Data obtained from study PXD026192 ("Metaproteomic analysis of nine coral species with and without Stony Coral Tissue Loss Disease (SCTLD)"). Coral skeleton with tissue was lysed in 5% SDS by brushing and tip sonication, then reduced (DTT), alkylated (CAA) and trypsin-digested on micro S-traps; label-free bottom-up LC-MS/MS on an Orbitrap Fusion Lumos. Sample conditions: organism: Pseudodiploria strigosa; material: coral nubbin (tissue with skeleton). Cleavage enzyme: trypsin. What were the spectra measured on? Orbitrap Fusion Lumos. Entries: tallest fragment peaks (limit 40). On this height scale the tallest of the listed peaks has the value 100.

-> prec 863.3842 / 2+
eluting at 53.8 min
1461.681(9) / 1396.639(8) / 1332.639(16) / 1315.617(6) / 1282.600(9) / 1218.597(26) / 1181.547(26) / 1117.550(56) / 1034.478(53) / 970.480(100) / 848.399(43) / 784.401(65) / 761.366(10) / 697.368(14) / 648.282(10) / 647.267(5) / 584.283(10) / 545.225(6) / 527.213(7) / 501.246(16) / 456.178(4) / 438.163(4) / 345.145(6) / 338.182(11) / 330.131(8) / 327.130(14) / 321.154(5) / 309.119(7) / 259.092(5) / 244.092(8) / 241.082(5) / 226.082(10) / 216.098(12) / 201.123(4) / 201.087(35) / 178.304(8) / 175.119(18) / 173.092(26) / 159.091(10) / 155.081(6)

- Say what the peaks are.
  175.119 -> y1; 338.182 -> y2; 501.246 -> y3; 648.282 -> y4; 761.366 -> y5; 848.399 -> y6; 1034.478 -> y7; 1181.547 -> y8; 1282.600 -> y9; 1396.639 -> y10; 201.087 -> b2; 330.131 -> b3; 545.225 -> b5; 321.154 -> y2-NH3; 584.283 -> y4-CH4SO; 697.368 -> y5-CH4SO; 784.401 -> y6-CH4SO; 970.480 -> y7-CH4SO; 1117.550 -> y8-CH4SO; 1218.597 -> y9-CH4SO; 1332.639 -> y10-CH4SO; 1461.681 -> y11-CH4SO; 527.213 -> b5-H2O; 173.092 -> a2; 201.123 -> int SL; 216.098 -> int NT; 226.082 -> int EN-H2O; 241.082 -> int EE-H2O; 244.092 -> int EN; 259.092 -> int EE; 159.091 -> immonium W

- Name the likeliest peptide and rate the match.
  AEENTFWSLM(ox)YYR 0.99

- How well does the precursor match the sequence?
  We calculate m/z 863.3825, so the error is +2.0 ppm.

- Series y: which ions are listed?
  y1, y2, y3, y4, y5, y6, y7, y8, y9 and y10.

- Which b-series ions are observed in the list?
  b2, b3 and b5.

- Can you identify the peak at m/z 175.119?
  m/z 175.119 = y1; the last residue (R), charge 1+.